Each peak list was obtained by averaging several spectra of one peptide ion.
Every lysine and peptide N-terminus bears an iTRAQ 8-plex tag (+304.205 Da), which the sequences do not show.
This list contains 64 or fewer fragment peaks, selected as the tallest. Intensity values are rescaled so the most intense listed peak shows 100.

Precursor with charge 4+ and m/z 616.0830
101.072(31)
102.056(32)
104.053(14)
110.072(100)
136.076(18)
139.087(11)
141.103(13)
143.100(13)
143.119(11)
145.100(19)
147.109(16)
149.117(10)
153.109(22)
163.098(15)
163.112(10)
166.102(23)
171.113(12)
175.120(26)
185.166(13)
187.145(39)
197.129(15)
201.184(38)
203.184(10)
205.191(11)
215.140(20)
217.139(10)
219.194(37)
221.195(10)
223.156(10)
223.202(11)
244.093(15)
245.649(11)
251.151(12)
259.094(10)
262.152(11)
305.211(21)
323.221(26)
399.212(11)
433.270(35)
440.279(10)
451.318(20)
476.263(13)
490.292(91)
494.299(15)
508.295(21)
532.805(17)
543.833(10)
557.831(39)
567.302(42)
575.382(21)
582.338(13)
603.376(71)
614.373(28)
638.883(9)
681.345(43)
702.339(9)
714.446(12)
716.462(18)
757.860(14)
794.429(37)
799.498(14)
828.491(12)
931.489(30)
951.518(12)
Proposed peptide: QGLITLQDDELHINPAHSR (prob. 99%)
Chemical formula: C99[13C]7H173N32[15N]O34
Calculated monoisotopic mass: 2460.3028 Da
Explained intensity: 57%
Backbone bonds with an ion: 12 of 18
Taxon: Escherichia coli
Residues whose order the peaks leave open: T5-Q7, D8-L11, P15-A16
Assignments:
110.072,imm H
490.292,b2
603.376,b3
681.345,y6
567.302,y5
187.145,internal IT-CO
794.429,y7
433.270,b1
102.056,imm E
101.072,imm Q
931.489,y8
175.120,y1
575.382,a3
305.211,whole tag
215.140,internal IT
716.462,b4
197.129,internal IT-H2O
244.093,internal QD
757.860,y13-NH3²⁺
799.498,b5-H2O
171.113,internal GL
251.151,internal LH
262.152,y2
143.119,internal GL-CO
399.212,y3
223.156,internal LH-CO
702.339,y12²⁺

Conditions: The sample under study is from Escherichia coli. Fragmentation by HCD.